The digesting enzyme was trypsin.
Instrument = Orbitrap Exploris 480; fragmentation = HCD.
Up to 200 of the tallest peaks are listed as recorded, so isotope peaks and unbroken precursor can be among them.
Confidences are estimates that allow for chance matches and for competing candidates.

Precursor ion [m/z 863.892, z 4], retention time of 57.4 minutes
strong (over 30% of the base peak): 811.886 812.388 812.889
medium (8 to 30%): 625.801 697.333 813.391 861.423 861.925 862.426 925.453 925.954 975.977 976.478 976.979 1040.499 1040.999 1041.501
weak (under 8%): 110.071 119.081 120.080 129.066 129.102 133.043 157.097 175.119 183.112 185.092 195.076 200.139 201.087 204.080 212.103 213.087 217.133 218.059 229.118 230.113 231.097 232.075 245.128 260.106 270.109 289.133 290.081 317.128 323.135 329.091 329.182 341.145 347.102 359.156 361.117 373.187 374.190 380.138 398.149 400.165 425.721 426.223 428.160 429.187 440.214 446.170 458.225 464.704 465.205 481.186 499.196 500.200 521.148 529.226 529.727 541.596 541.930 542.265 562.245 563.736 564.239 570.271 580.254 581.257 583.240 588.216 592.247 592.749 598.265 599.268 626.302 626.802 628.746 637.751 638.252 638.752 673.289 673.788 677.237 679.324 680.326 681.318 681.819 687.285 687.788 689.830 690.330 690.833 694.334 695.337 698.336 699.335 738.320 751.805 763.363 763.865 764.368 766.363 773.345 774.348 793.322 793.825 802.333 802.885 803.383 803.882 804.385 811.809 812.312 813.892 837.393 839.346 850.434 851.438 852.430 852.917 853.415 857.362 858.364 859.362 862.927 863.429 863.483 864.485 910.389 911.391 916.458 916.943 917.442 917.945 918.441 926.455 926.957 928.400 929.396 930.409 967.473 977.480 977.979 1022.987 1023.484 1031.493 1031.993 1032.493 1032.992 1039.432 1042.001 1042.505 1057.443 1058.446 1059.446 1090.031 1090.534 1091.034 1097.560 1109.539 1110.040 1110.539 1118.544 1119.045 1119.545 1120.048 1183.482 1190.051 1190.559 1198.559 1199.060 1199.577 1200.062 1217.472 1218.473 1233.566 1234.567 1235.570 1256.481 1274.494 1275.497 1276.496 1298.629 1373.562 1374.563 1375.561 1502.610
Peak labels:
110.071 → imm(H)
120.080 → imm(F)
129.102 → GV-CO internal
133.043 → imm(C(cam))
157.097 → GV internal
175.119 → y1+
201.087 → AE internal
204.080 → C[Carbamidomethyl]A-CO internal
212.103 → TQ-H2O internal
213.087 → ET-H2O internal
217.133 → PF-CO internal
218.059 → C[Carbamidomethyl]G internal
229.118 → VE internal
230.113 → TQ internal
231.097 → ET internal
232.075 → C[Carbamidomethyl]A internal
245.128 → PF internal
260.106 → VC[Carbamidomethyl] internal
290.081 → EC[Carbamidomethyl] internal
317.128 → C[Carbamidomethyl]GV internal
329.091 → EC[Carbamidomethyl]G-H2O internal
329.182 → TQV internal
341.145 → ETQ-H2O internal
347.102 → EC[Carbamidomethyl]G internal
359.156 → ETQ internal
361.117 → C[Carbamidomethyl]AE internal
373.187 → PFQ internal
374.190 → PFQ internal iso1
380.138 → b3-H2O+
398.149 → b3+
425.721 → y6++
426.223 → y6++ iso1
429.187 → b7++
446.170 → EC[Carbamidomethyl]GV internal
458.225 → VETQ internal
464.704 → b8++
465.205 → b8++ iso1
481.186 → b4-H2O+
499.196 → b4+
500.200 → b4+ iso1
521.148 → C[Carbamidomethyl]AEC[Carbamidomethyl] internal
529.226 → b9++
529.727 → b9++ iso1
541.596 → y13+++
541.930 → y13+++ iso1
542.265 → y13+++ iso2
570.271 → a5+
580.254 → b5-H2O+
581.257 → b5-H2O+ iso1
598.265 → b5+
599.268 → b5+ iso1
625.801 → y10++
626.302 → y10++ iso1
626.802 → y10++ iso2
628.746 → b11-H2O++
637.751 → b11++
638.252 → b11++ iso1
638.752 → b11++ iso2
679.324 → b6-H2O+
680.326 → b6-H2O+ iso1
681.318 → y11-NH3++
681.819 → y11-NH3++ iso1
687.285 → b12++
687.788 → b12++ iso1
689.830 → y11++
690.330 → y11++ iso1
690.833 → y11++ iso2
694.334 → y5+
695.337 → y5+ iso1
697.333 → b6+
698.336 → b6+ iso1
699.335 → b6+ iso2
751.805 → b13++
763.363 → y12++
763.865 → y12++ iso1
764.368 → y12++ iso2
793.322 → b14-H2O++
793.825 → b14-H2O++ iso1
802.333 → b14++
802.885 → y13-H2O++
803.383 → y13-NH3++
803.882 → y13-NH3++ iso1
804.385 → y13-NH3++ iso2
811.886 → y13++
812.388 → y13++ iso1
812.889 → y13++ iso2
813.391 → y13++ iso3
839.346 → b7-H2O+
850.434 → y6+
851.438 → y6+ iso1
852.917 → y14-NH3++
853.415 → y14-NH3++ iso1
857.362 → b7+
858.364 → b7+ iso1
859.362 → b7+ iso2
861.423 → y14++
861.925 → y14++ iso1
862.426 → y14++ iso2
862.927 → y14++ iso3
910.389 → b8-H2O+
911.391 → b8-H2O+ iso1
916.943 → y15-NH3++
917.442 → y15-NH3++ iso1
917.945 → y15-NH3++ iso2
918.441 → y15-NH3++ iso3
925.453 → y15++
925.954 → y15++ iso1
926.455 → y15++ iso2
926.957 → y15++ iso3
928.400 → b8+
929.396 → b8+ iso1
975.977 → y16++
976.478 → y16++ iso1
976.979 → y16++ iso2
977.480 → y16++ iso3
1031.493 → y17-H2O++
1031.993 → y17-H2O++ iso1
1032.493 → y17-H2O++ iso2
1032.992 → y17-H2O++ iso3
1039.432 → b9-H2O+
1040.499 → y17++
1040.999 → y17++ iso1
1041.501 → y17++ iso2
1042.001 → y17++ iso3
1057.443 → b9+
1058.446 → b9+ iso1
1059.446 → b9+ iso2
1090.031 → y18++
1090.534 → y18++ iso1
1091.034 → y18++ iso2
1109.539 → y19-H2O++
1110.040 → y19-H2O++ iso1
1110.539 → y19-H2O++ iso2
1118.544 → y19++
1119.045 → y19++ iso1
1119.545 → y19++ iso2
1120.048 → y19++ iso3
1190.051 → y20-NH3++
1190.559 → y20-NH3++ iso1
1198.559 → y20++
1199.060 → y20++ iso1
1217.472 → b10+
1218.473 → b10+ iso1
1233.566 → y10-NH3+
1234.567 → y10-NH3+ iso1
1235.570 → y10-NH3+ iso2
1256.481 → b11-H2O+
1274.494 → b11+
1275.497 → b11+ iso1
1276.496 → b11+ iso2
1373.562 → b12+
1374.563 → b12+ iso1
1375.561 → b12+ iso2
1502.610 → b13+
First choice: EMHTVVC[Carbamidomethyl]AEC[Carbamidomethyl]GVETQVPFQPTSDRPVYC[Carbamidomethyl]R
Reliability: almost certain
Next best: none close
Modifications: carbamidomethylation on C7, carbamidomethylation on C10 and carbamidomethylation on C28
Formula: C145H226N42O48S4
Calculated mass: 3451.5418 Da
Intensity explained: 93%
Backbone bonds with an ion: 20 of 28